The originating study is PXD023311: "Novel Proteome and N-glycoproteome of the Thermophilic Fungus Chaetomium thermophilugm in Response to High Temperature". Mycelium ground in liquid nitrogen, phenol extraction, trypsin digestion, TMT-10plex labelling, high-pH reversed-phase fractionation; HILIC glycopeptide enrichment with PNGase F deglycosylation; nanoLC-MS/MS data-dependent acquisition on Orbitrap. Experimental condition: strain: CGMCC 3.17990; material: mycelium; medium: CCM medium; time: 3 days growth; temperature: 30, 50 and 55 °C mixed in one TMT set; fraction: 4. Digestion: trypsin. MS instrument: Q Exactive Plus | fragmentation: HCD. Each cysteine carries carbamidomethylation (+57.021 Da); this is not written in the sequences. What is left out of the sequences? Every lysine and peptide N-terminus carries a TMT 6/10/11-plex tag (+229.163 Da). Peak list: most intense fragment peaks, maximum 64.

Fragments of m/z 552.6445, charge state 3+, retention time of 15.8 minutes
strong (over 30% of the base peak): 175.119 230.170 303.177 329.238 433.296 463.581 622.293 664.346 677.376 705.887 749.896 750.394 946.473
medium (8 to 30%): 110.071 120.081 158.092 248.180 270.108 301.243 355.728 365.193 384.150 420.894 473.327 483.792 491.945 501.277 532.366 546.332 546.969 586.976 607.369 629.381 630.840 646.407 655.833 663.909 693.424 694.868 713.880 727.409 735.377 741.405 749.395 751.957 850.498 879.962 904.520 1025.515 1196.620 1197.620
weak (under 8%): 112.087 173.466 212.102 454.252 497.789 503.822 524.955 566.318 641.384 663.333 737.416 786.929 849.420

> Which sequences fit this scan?
VPQRPNIGFDGAR
Posterior probability: 99%

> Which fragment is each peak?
{"677.376": "b10^2", "303.177": "y3", "664.346": "y12^2", "329.238": "b1", "230.170": "intact tag", "946.473": "y9", "175.119": "y1", "705.887": "b11^2", "622.293": "y6", "120.081": "imm(F)", "301.243": "a1", "741.405": "b12^2", "355.728": "b4^2", "693.424": "b4-17", "655.833": "y12-17^2", "158.092": "y1-17", "735.377": "y7", "546.332": "b8^2", "546.969": "prec-17^3", "904.520": "b6-17", "212.102": "internal PN", "849.420": "y8", "112.087": "imm(R-17)"}